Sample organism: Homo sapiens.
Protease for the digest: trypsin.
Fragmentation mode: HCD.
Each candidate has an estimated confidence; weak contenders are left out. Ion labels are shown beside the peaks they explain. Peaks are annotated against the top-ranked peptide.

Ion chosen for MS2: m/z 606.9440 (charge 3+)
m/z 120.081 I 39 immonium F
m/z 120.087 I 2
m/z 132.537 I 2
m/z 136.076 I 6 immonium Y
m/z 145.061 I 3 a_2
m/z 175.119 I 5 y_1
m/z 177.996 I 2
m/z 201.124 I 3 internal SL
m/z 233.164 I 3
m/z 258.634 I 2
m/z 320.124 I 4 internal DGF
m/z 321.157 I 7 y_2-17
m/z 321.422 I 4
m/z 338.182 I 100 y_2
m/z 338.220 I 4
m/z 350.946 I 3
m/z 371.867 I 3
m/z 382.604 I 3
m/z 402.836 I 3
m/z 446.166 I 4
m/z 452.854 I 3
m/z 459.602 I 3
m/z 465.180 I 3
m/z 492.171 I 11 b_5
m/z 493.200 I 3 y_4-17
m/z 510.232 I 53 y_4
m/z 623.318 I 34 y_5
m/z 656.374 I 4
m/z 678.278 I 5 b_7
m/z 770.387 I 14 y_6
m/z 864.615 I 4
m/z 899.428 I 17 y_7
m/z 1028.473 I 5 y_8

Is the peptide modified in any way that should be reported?
Yes, modified as follows: deamidation on N1.

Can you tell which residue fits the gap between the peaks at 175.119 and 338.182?
For a gap of 163.063, the match is tyrosine (Y), with residue mass 163.063.

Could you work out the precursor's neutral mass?
Neutral mass: 1817.810 Da; formula: (m/z − 1.00728) × 3.

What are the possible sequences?
N(+0.98)GDGFVSLEEFLGDYR
Match confidence: 0.99

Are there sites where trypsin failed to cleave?
Zero.